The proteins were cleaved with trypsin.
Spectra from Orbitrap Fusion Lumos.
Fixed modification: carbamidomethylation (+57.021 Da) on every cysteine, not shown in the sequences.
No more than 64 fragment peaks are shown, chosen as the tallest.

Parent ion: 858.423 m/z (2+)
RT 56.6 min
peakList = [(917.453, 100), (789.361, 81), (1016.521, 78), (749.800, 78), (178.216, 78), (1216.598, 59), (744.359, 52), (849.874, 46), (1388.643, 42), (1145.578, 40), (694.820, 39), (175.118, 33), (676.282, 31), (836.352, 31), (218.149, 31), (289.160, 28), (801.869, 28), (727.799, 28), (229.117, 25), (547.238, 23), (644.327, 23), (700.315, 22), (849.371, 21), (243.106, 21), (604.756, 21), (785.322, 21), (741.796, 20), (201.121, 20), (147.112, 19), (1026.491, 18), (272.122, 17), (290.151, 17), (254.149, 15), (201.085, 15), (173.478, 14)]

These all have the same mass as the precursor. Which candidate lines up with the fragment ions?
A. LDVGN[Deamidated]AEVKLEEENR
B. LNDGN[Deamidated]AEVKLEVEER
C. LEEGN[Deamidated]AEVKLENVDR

The peptide is LDVGN[Deamidated]AEVKLEEENR (A).

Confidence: 95%
Assigned peaks:
917.45 y7+
789.36 y6+
1016.52 y8+
1216.60 y10+
744.36 y13++
1388.64 y12+
1145.58 y9+
694.82 y12++
175.12 y1+
676.28 y5+
289.16 y2+
801.87 y14++
229.12 b2+
547.24 y4+
201.12 a2+
272.12 int. DVG
201.09 int. AE